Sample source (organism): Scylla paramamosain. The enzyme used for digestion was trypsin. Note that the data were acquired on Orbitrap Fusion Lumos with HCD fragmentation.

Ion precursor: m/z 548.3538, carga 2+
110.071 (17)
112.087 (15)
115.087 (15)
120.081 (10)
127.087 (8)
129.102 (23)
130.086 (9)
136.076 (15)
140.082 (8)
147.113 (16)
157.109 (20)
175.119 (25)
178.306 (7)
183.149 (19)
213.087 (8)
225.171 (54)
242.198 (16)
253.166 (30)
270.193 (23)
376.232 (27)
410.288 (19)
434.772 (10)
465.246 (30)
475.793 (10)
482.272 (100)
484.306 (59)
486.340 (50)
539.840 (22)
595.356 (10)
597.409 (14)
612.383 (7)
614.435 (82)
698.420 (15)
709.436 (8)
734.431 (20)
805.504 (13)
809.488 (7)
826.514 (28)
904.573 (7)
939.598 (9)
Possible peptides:
1. RIPDLRVVK [confident]
Modified residues: none | Precursor error: +0.6 ppm | Share of listed intensity explained: 55% | Cleavages seen: 6 of 8 | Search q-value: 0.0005
Ions assigned:
110.071 (17) = n/a
112.087 (15) = immonium R-NH3
115.087 (15) = n/a
120.081 (10) = n/a
127.087 (8) = n/a
129.102 (23) = y1-H2O
130.086 (9) = y1-NH3
136.076 (15) = n/a
140.082 (8) = n/a
147.113 (16) = y1
157.109 (20) = n/a
175.119 (25) = n/a
178.306 (7) = n/a
183.149 (19) = n/a
213.087 (8) = internal PD
225.171 (54) = n/a
242.198 (16) = a2
253.166 (30) = b2-NH3
270.193 (23) = b2
376.232 (27) = b6 2+
410.288 (19) = n/a
434.772 (10) = n/a
465.246 (30) = b4-NH3
475.793 (10) = n/a
482.272 (100) = b4
484.306 (59) = n/a
486.340 (50) = n/a
539.840 (22) = prec-NH3 2+
595.356 (10) = b5
597.409 (14) = y5-NH3
612.383 (7) = n/a
614.435 (82) = y5
698.420 (15) = n/a
709.436 (8) = n/a
734.431 (20) = b6-NH3
805.504 (13) = n/a
809.488 (7) = y7-NH3
826.514 (28) = y7
904.573 (7) = n/a
939.598 (9) = y8